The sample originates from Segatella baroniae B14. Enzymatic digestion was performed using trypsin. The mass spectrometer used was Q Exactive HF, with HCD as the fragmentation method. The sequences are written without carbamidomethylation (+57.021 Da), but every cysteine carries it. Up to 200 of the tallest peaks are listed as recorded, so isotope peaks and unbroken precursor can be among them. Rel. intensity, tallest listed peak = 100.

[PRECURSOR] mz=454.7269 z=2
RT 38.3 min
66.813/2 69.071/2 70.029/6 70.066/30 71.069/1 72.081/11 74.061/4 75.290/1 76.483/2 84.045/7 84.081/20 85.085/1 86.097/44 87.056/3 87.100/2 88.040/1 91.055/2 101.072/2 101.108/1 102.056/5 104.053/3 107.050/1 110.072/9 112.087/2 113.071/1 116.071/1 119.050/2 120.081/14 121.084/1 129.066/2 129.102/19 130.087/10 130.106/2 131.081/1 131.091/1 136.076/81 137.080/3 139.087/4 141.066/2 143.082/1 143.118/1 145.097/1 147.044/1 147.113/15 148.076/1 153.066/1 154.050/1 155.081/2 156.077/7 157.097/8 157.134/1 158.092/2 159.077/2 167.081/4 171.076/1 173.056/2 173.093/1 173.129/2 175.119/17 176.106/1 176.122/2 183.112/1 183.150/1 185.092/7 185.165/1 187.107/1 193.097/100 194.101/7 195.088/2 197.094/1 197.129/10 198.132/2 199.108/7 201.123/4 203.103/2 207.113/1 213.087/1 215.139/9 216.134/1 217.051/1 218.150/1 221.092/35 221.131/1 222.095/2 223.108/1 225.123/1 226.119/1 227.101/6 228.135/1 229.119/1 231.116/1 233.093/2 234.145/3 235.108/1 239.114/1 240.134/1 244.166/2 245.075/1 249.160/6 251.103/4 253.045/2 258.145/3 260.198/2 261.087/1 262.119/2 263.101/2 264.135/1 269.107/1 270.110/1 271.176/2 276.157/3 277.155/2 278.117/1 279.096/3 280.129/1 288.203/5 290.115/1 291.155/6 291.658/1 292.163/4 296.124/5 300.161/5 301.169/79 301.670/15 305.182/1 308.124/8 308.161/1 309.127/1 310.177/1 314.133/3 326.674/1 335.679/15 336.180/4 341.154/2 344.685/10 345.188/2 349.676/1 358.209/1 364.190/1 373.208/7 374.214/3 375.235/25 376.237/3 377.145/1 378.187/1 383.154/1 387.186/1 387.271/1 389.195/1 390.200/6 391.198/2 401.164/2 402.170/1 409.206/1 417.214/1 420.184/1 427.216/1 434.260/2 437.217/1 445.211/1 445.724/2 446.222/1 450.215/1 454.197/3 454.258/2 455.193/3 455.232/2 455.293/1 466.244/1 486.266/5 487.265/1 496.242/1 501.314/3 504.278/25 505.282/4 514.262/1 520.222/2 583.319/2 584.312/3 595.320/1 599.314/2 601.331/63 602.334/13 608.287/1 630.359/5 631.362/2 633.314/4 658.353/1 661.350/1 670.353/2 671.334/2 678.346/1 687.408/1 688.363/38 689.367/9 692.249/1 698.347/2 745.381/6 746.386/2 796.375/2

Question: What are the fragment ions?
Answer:
175.119	y1 +R
288.203	y2 +I
375.235	y3 +S
504.278	y4 +E
601.331	y5 +P
301.169	y5²⁺
688.363	y6 +S
344.685	y6²⁺
221.092	b2 +GY
308.124	b3 +S
158.092	y1-NH3
271.176	y2-NH3
358.209	y3-NH3
486.266	y4-H2O
583.319	y5-H2O
292.163	y5-H2O²⁺
670.353	y6-H2O
671.334	y6-NH3
335.679	y6-H2O²⁺
417.214	y7-H2O²⁺
290.115	b3-H2O
193.097	a2
280.129	a3
445.724	parent-H2O²⁺
157.097	internal SP-CO
167.081	internal SP-H2O
173.129	internal SI-CO
183.112	internal SI-H2O
185.092	internal SP
199.108	internal PE-CO
201.123	internal SI
223.108	internal YS-CO
227.101	internal PE
233.093	internal YS-H2O
251.103	internal YS
296.124	internal SPE-H2O
314.133	internal SPE
401.164	internal SPES
427.216	internal PESI
70.066	imm. P
84.045	imm. E-H2O
86.097	imm. L/I
102.056	imm. E
112.087	imm. R-NH3
136.076	imm. Y
71.069	imm. P isotope
87.100	imm. L/I isotope
137.080	imm. Y isotope
176.122	y1 isotope
194.101	a2 isotope
222.095	b2 isotope
301.670	y5²⁺ isotope
309.127	b3 isotope
336.180	y6-H2O²⁺ isotope
345.188	y6²⁺ isotope
376.237	y3 isotope
402.170	internal SPES isotope
446.222	parent-H2O²⁺ isotope
487.265	y4-H2O isotope
505.282	y4 isotope
602.334	y5 isotope
689.367	y6 isotope

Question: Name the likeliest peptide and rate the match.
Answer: GYSPESIR [99%]

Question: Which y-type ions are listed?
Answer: y1, y2, y3, y4, y5 and y6.

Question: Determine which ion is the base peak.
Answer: Peak m/z 193.097 -> a2: the first 2 residues (GY), charge 1+, minus CO.

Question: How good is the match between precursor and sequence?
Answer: The theoretical m/z is 454.7272, which gives an error of -0.8 ppm.